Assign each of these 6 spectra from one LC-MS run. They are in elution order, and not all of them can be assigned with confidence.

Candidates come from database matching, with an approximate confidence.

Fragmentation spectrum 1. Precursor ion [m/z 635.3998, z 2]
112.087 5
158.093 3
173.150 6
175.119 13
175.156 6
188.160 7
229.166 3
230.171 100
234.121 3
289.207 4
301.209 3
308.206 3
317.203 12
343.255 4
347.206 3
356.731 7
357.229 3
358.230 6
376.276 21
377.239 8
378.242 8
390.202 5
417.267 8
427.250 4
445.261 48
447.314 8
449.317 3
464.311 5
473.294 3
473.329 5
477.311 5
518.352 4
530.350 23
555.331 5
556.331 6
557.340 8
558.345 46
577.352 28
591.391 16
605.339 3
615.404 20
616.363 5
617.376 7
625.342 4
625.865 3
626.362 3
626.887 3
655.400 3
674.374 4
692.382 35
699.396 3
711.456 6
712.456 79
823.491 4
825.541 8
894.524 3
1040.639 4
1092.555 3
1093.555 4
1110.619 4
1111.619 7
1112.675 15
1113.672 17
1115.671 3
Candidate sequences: {"(+229.16)-SQLPPAAK(+229.16)": 0.99}
Identified fragments: 230.171 [cleaved tag], 289.207 [a1], 308.206 [y4²⁺], 317.203 [b1], 356.731 [y5²⁺], 357.229 [y5²⁺ M+1], 376.276 [y1], 417.267 [a2], 427.250 [b2-H2O], 445.261 [b2], 447.314 [y2], 518.352 [y3], 530.350 [a3], 558.345 [b3], 615.404 [y4], 626.887 [precursor-NH3²⁺], 655.400 [b4], 712.456 [y5], 823.491 [b6], 825.541 [y6], 894.524 [b7]

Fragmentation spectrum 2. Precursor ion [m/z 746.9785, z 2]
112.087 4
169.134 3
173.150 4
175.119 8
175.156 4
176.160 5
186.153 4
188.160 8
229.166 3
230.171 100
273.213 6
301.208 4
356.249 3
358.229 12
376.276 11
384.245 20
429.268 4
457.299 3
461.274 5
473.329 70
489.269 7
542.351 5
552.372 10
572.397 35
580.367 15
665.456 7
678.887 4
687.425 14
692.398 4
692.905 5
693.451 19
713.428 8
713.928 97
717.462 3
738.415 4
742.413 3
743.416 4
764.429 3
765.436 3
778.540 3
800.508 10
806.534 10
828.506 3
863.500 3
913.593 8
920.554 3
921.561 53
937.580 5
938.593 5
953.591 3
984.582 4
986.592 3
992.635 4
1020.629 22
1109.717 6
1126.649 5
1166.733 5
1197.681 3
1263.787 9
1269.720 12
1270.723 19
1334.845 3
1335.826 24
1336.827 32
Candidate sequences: {"(+229.16)-PGPVLIDVPK(+229.16)": 0.99}
Identified fragments: 230.171 [cleaved tag], 356.249 [a2], 376.276 [y1], 384.245 [b2], 457.299 [y6²⁺], 473.329 [y2], 552.372 [a4], 572.397 [y3], 580.367 [b4], 665.456 [a5], 687.425 [y4], 693.451 [b5], 778.540 [a6], 800.508 [y5], 806.534 [b6], 913.593 [y6], 921.561 [b7], 992.635 [a8], 1020.629 [b8], 1109.717 [y8], 1166.733 [y9]

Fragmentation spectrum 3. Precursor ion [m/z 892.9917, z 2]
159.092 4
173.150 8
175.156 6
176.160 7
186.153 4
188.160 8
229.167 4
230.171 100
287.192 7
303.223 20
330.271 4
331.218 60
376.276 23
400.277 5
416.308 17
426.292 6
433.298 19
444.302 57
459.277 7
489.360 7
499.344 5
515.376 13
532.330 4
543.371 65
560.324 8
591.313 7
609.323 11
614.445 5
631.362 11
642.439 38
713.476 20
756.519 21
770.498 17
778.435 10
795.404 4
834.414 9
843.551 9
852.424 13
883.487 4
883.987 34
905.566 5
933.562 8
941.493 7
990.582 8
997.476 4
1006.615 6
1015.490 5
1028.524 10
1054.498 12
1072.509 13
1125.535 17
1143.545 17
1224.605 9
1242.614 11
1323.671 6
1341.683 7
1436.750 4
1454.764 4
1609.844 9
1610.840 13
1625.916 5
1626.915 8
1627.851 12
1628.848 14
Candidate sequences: {"(+229.16)-TIVVAGYGW(+15.99)C(+57.02)GK(+229.16)": 0.70}
Identified fragments: 159.092 [imm. W], 230.171 [cleaved tag], 303.223 [a1], 331.218 [b1], 376.276 [y1], 416.308 [a2], 426.292 [b2-H2O], 433.298 [y2], 444.302 [b2], 515.376 [a3], 543.371 [b3], 614.445 [a4], 642.439 [b4], 713.476 [b5], 770.498 [b6], 795.404 [y4], 852.424 [y5], 883.987 [precursor-H2O²⁺], 905.566 [a7], 933.562 [b7], 990.582 [b8], 1015.490 [y6], 1072.509 [y7], 1143.545 [y8], 1242.614 [y9], 1341.683 [y10], 1454.764 [y11]

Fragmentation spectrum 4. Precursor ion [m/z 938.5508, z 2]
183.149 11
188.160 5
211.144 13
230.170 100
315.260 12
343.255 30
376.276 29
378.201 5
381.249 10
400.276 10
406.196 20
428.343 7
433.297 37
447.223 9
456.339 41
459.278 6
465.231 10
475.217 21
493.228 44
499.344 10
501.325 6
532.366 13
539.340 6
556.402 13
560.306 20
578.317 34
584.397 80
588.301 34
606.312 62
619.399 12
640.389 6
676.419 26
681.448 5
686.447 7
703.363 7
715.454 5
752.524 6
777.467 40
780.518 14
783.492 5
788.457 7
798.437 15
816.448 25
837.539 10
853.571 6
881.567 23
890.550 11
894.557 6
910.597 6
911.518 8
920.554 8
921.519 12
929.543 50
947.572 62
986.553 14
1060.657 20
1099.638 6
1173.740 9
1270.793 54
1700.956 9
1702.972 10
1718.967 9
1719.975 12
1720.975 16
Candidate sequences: no reliable match

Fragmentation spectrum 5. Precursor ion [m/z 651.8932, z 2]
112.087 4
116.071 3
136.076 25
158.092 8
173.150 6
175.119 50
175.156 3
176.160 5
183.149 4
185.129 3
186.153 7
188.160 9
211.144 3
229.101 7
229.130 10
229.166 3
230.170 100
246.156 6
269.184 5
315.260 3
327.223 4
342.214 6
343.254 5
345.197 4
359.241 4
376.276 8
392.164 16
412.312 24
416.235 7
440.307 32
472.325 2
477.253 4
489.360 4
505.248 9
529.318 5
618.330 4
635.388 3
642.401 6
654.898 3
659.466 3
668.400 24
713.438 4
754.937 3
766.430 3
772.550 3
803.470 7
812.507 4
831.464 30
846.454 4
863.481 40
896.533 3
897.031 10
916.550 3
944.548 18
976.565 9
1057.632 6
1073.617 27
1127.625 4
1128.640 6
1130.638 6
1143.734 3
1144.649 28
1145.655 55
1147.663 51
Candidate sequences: {"(+229.16)-PLPMYILAR": 0.99}
Identified fragments: 112.087 [imm. R-NH3], 136.076 [imm. Y], 158.092 [y1-NH3], 175.119 [y1], 183.149 [LP-CO internal], 185.129 [LA internal], 211.144 [LP internal], 229.101 [PM internal], 229.130 [y2-NH3], 230.170 [cleaved tag], 246.156 [y2], 327.223 [b1], 342.214 [y3-NH3], 359.241 [y3], 392.164 [PMY internal], 412.312 [a2], 440.307 [b2], 472.325 [y4], 505.248 [LPMY internal], 618.330 [PMYIL internal], 635.388 [y5], 668.400 [b4], 766.430 [y6], 803.470 [a5], 831.464 [b5], 846.454 [y7-NH3], 863.481 [y7], 916.550 [a6], 944.548 [b6], 976.565 [y8], 1057.632 [b7]

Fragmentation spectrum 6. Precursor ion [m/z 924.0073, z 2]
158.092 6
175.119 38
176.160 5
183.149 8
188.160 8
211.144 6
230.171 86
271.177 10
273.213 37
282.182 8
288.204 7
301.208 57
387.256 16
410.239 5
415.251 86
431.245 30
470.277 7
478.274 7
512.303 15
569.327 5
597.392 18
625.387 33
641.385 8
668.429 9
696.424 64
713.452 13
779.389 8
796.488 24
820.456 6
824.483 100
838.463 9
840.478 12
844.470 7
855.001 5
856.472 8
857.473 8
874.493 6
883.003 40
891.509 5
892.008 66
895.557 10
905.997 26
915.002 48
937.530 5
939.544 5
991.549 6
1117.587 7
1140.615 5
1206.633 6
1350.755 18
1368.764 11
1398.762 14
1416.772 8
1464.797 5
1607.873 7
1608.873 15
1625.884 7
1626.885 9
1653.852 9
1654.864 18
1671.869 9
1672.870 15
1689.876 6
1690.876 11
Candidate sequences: none found

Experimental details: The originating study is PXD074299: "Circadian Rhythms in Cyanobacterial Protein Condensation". Sample origin: Synechococcus elongatus PCC 7942 = FACHB-805. Sample conditions: strain: PCC 7942; time: dusk; extract: soluble supernatant fraction. The peptides result from digestion with trypsin. Spectra from Orbitrap Fusion Lumos, fragmentation method HCD.